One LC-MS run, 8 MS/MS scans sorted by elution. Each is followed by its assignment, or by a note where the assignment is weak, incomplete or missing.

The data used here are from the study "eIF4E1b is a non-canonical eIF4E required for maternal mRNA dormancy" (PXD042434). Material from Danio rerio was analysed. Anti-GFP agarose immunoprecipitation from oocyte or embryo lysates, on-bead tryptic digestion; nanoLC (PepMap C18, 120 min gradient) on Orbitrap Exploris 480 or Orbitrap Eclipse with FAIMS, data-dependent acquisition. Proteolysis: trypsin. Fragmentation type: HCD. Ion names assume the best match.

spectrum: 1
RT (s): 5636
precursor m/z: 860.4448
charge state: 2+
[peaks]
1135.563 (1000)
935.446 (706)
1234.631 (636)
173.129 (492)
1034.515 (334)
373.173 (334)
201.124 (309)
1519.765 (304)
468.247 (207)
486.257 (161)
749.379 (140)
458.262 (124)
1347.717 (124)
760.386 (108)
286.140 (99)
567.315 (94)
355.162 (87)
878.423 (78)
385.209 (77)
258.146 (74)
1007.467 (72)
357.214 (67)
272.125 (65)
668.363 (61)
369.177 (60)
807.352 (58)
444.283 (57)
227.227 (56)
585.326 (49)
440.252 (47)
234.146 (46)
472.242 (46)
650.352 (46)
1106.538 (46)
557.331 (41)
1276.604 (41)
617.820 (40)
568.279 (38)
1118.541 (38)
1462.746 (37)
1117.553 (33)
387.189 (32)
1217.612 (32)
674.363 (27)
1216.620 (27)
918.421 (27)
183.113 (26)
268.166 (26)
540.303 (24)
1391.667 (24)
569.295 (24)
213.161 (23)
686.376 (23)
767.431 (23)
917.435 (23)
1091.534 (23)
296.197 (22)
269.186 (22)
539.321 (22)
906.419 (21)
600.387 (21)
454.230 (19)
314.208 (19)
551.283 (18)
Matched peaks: {"a2": 173.129, "b2-H2O": 183.113, "b2": 201.124, "internal IV": 213.161, "y2": 234.146, "b3": 258.146, "internal VGD": 272.125, "internal GDI": 286.140, "internal IVT-H2O": 296.197, "internal IVT": 314.208, "b4-H2O": 355.162, "internal VTVG": 357.214, "b4": 373.173, "internal VGDI": 385.209, "internal TVGE": 387.189, "y4": 444.283, "a5": 458.262, "b5-H2O": 468.247, "b5": 486.257, "a6": 557.331, "b6-H2O": 567.315, "y10²⁺": 568.279, "b6": 585.326, "y5": 600.387, "y11²⁺": 617.820, "b7-H2O": 668.363, "y12²⁺": 674.363, "b7": 686.376, "y6": 749.379, "y14²⁺": 760.386, "b8-H2O": 767.431, "y7": 878.423, "y8-H2O": 917.435, "y8-NH3": 918.421, "y8": 935.446, "y9": 1034.515, "y10-H2O": 1117.553, "y10-NH3": 1118.541, "y10": 1135.563, "y11-H2O": 1216.620, "y11-NH3": 1217.612, "y11": 1234.631, "b12": 1276.604, "y12": 1347.717, "y13": 1462.746, "y14": 1519.765}
Rank 1: TVGDIVTVGEC[+45.9877]RPLSK, highly likely

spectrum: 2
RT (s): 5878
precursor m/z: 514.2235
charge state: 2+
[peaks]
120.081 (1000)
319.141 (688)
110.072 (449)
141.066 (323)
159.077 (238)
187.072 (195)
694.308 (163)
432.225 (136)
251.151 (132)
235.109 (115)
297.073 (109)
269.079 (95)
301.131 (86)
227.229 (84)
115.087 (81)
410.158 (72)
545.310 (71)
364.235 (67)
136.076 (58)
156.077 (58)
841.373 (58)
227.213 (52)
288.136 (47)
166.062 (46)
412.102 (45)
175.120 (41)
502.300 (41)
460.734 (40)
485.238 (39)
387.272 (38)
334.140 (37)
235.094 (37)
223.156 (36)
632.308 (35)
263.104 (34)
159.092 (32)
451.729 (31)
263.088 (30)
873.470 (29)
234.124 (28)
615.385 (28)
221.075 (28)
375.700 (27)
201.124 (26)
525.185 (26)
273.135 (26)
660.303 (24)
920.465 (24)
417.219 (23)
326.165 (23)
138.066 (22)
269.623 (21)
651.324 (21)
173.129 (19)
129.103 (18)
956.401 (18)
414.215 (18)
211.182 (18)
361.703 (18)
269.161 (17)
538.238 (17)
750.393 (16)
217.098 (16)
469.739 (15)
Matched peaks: {"imm(H)": 110.072, "imm(F)": 120.081, "imm(Y)": 136.076, "a2": 159.077, "b2": 187.072, "internal IH-CO": 223.156, "internal C[+45.9877]I-CO": 235.094, "internal DF-CO": 235.109, "internal IH": 251.151, "internal C[+45.9877]I": 263.088, "internal DF": 263.104, "internal FC[+45.9877]-CO": 269.079, "internal FC[+45.9877]": 297.073, "y2-H2O": 301.131, "y2": 319.141, "b3": 334.140, "internal IIH": 364.235, "internal FC[+45.9877]I": 410.158, "internal DFC[+45.9877]": 412.102, "y3-H2O": 414.215, "y3": 432.225, "internal DFC[+45.9877]I": 525.185, "y4": 545.310, "y5": 694.308, "y6": 841.373, "y7": 956.401}
Rank 1: ADFC[+45.9877]IIHY, highly likely

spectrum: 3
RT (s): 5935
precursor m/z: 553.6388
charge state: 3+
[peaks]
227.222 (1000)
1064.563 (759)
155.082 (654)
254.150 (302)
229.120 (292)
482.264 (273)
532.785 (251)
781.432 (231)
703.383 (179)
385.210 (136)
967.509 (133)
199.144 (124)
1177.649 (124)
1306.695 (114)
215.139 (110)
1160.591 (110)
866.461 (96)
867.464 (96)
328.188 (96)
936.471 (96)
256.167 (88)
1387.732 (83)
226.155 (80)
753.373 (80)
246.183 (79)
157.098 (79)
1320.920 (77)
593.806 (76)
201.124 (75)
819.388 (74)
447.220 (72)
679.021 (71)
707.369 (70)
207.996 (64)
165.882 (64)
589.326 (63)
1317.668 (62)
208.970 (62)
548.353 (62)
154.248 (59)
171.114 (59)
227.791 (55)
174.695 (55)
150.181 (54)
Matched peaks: {"b2": 155.082, "internal GV": 157.098, "internal VV": 199.144, "internal VE-CO": 201.124, "internal TL": 215.139, "a3": 226.155, "internal VE": 229.120, "y2": 246.183, "b3": 254.150, "internal GVV": 256.167, "internal VVE": 328.188, "internal GVVE": 385.210, "b5": 482.264, "y9²⁺": 532.785, "y10²⁺": 589.326, "y12²⁺": 703.383, "y6": 753.373, "y14²⁺": 781.432, "y7": 866.461, "y7 M+1": 867.464, "y8": 967.509, "y9": 1064.563, "y10": 1177.649, "y11": 1306.695, "y12-H2O": 1387.732}
Rank 1: PGVVEIPTLEELNVK, carrying a sodium ion in place of a proton (+21.982 Da) at an undetermined site, highly likely

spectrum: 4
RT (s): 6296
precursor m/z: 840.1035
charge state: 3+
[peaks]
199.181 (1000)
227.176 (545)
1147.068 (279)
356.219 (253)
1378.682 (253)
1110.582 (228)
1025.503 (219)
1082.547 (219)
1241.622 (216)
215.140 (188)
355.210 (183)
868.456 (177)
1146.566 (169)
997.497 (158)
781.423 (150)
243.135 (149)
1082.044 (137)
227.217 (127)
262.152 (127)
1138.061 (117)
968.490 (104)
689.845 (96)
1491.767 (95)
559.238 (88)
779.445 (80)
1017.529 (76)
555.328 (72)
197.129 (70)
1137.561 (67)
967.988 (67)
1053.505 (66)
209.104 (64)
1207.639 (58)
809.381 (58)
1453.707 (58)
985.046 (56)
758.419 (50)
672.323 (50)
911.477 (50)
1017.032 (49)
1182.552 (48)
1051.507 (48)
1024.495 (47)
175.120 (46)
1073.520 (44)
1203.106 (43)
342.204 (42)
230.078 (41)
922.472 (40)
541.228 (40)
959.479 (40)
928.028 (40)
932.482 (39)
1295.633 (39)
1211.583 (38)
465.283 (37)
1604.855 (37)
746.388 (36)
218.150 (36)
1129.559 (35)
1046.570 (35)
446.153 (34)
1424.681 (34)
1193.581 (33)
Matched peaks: {"a2": 199.181, "internal HA": 209.104, "internal LE-CO": 215.140, "y2": 218.150, "b2": 227.176, "internal DN": 230.078, "internal LE": 243.135, "y3": 355.210, "b3": 356.219, "internal DNSE": 446.153, "y5": 555.328, "y12²⁺": 689.845, "y13²⁺": 746.388, "y7": 781.423, "y8": 868.456, "y17-NH3²⁺": 959.479, "y17²⁺": 967.988, "y17²⁺ M+1": 968.490, "y9": 997.497, "y18²⁺": 1025.503, "y19²⁺": 1082.044, "b19²⁺": 1082.547, "y10": 1110.582, "y20-H2O²⁺": 1137.561, "y20-NH3²⁺": 1138.061, "y20²⁺": 1146.566, "y20²⁺ M+1": 1147.068, "y21²⁺": 1203.106, "y11": 1241.622, "y12": 1378.682, "y13": 1491.767, "y14": 1604.855}
Rank 1: LLEIDNSELLHMLESPESLHAK, almost certain

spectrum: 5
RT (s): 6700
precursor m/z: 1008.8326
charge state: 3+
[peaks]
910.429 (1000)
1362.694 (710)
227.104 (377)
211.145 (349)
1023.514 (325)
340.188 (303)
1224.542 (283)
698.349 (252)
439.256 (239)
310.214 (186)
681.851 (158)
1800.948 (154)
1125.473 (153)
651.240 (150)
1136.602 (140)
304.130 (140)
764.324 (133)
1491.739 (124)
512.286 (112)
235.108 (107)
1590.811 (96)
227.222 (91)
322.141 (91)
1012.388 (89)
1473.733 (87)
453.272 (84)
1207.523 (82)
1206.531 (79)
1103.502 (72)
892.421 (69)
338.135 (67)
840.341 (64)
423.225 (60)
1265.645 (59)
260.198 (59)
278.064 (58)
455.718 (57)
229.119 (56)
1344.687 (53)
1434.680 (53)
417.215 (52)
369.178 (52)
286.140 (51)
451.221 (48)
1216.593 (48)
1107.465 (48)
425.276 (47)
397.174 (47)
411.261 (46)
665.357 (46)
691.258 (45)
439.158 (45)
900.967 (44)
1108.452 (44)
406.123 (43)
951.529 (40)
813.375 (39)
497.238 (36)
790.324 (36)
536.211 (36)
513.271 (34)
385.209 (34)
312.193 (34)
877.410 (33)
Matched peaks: {"internal PI": 211.145, "internal EP": 227.104, "internal VE": 229.119, "b2": 235.108, "y2": 260.198, "internal C[+45.9877]Q": 278.064, "internal N[+0.9840]GI": 286.140, "b3-H2O": 304.130, "internal IVP": 310.214, "b3": 322.141, "internal PEI": 340.188, "internal N[+0.9840]GIV": 385.209, "internal C[+45.9877]QQ": 406.123, "b4-H2O": 417.215, "internal DGEH": 439.158, "internal PIVE": 439.256, "internal PEIL": 453.272, "y8²⁺": 455.718, "y4": 512.286, "internal PDGEH": 536.211, "internal PDGEHD": 651.240, "internal PIVEPE": 665.357, "y12²⁺": 681.851, "y6": 698.349, "y7": 813.375, "b7": 840.341, "y8-H2O": 892.421, "y8": 910.429, "b9": 1012.388, "y9": 1023.514, "b10-H2O": 1107.465, "b10-NH3": 1108.452, "b10": 1125.473, "y10": 1136.602, "b11-H2O": 1206.531, "b11-NH3": 1207.523, "b11": 1224.542, "y11": 1265.645, "y12-H2O": 1344.687, "y12": 1362.694, "b13": 1434.680, "y13-H2O": 1473.733, "y13": 1491.739, "y14": 1590.811, "y16": 1800.948}
Rank 1: YASIC[+45.9877]QQN[+0.9840]GIVPIVEPEILPDGEHDLK, highly likely

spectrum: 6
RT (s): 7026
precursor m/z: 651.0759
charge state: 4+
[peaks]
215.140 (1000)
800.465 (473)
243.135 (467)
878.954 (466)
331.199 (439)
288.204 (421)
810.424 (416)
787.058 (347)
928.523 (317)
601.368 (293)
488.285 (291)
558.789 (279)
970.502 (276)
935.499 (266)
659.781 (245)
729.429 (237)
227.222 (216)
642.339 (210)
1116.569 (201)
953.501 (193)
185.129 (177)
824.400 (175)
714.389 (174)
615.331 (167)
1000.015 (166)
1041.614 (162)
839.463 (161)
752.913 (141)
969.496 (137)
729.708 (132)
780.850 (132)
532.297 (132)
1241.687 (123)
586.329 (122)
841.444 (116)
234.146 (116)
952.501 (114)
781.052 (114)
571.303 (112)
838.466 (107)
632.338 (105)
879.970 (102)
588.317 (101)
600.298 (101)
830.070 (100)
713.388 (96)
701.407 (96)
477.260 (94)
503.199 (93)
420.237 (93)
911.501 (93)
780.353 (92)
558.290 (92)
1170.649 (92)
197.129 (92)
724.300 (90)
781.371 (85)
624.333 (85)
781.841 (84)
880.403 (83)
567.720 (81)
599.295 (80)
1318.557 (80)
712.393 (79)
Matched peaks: {"internal IA": 185.129, "a2": 215.140, "b2": 243.135, "y2": 288.204, "y4": 488.285, "y5": 601.368, "y11²⁺": 632.338, "y6": 729.429, "y19³⁺": 729.708, "y13²⁺": 752.913, "b14²⁺": 780.850, "y21³⁺": 787.058, "y7": 800.465, "y14²⁺": 810.424, "y22³⁺": 830.070, "y15²⁺": 878.954, "y8-NH3": 911.501, "y8": 928.523, "y16²⁺": 935.499, "y17²⁺": 1000.015, "y9": 1041.614}
Rank 1: LEGDSTELHDQIAELQAQIAELR, carrying a sodium ion in place of a proton (+21.982 Da) at an undetermined site, highly likely

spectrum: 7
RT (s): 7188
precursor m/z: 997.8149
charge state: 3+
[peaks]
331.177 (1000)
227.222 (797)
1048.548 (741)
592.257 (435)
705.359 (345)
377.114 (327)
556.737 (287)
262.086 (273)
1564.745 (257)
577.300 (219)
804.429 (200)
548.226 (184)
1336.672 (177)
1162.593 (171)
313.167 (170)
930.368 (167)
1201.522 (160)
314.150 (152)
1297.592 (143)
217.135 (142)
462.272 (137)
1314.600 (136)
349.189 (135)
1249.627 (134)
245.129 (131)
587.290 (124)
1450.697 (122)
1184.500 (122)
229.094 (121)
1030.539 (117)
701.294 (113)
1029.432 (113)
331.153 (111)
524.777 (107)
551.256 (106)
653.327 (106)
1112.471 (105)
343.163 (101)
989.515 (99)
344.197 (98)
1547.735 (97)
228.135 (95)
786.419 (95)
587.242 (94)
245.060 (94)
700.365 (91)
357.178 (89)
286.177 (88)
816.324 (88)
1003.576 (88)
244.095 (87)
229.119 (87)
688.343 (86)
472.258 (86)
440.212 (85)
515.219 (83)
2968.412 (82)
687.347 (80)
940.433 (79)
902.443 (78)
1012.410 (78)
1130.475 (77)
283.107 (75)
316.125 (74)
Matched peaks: {"internal PF-CO": 217.135, "internal LN": 228.135, "internal NN": 229.094, "internal DL": 229.119, "internal QD": 244.095, "b2-NH3": 245.060, "internal PF": 245.129, "b2": 262.086, "internal TAL": 286.177, "internal NNS": 316.125, "y2-H2O": 331.177, "internal LND": 343.163, "internal PFV": 344.197, "y2": 349.189, "internal QDL": 357.178, "b3": 377.114, "internal DPLN": 440.212, "y3": 462.272, "internal PFVQ": 472.258, "y8²⁺": 524.777, "y4": 577.300, "internal PLNDNV": 653.327, "y5-H2O": 687.347, "internal PFVQDL": 700.365, "b6": 701.294, "y5": 705.359, "y6-H2O": 786.419, "y6": 804.429, "b7": 816.324, "b8": 930.368, "b9-NH3": 1012.410, "b9": 1029.432, "y8-H2O": 1030.539, "y8": 1048.548, "b10-H2O": 1112.471, "b10": 1130.475, "y9": 1162.593, "b11-NH3": 1184.500, "b11": 1201.522, "y10": 1249.627, "b12-NH3": 1297.592, "b12": 1314.600, "y11": 1336.672, "y12": 1450.697, "y13": 1564.745}
Rank 1: NM(ox)DPLNDNVTALLNNSSNPFVQDLW(ox)K, more likely than not

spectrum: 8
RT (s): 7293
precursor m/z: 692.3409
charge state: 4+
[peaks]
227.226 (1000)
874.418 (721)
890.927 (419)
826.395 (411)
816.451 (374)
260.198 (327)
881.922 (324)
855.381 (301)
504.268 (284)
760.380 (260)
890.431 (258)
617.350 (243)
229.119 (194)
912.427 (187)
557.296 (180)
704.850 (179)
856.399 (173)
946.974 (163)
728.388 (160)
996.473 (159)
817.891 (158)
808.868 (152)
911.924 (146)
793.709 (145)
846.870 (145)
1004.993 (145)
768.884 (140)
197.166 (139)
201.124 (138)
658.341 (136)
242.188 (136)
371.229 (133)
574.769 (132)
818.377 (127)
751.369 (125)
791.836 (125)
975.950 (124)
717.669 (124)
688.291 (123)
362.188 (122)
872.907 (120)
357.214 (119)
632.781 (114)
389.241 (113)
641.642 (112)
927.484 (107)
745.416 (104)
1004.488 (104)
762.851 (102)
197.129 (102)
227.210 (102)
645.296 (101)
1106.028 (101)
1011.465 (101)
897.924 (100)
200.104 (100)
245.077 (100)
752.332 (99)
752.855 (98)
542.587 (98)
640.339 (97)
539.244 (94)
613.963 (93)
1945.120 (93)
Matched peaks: {"internal QA": 200.104, "internal LD-CO": 201.124, "internal LD": 229.119, "b2": 242.188, "internal DE": 245.077, "y2": 260.198, "b3": 357.214, "y3-H2O": 371.229, "y3": 389.241, "y4": 504.268, "b5": 557.296, "y5": 617.350, "b6-H2O": 640.339, "b6": 658.341, "y12²⁺": 704.850, "y6-NH3": 728.388, "y6": 745.416, "y13-NH3²⁺": 760.380, "y13²⁺": 768.884, "y7": 816.451, "y14-NH3²⁺": 817.891, "y14²⁺": 826.395, "b15-NH3²⁺": 846.870, "b15²⁺": 855.381, "b8-H2O": 856.399, "b8": 874.418, "y15-NH3²⁺": 881.922, "y15²⁺": 890.431, "y15²⁺ M+1": 890.927, "b16²⁺": 911.924, "b16²⁺ M+1": 912.427, "y8-NH3": 927.484, "y16²⁺": 946.974, "b17²⁺": 975.950, "y17²⁺": 1004.488, "y17²⁺ M+1": 1004.993, "b18²⁺": 1011.465}
Rank 1: KLDAETTDLQDQIAELQAQIDELK and a calcium ion in place of two protons (+37.947 Da), position not fixed by the fragments, highly likely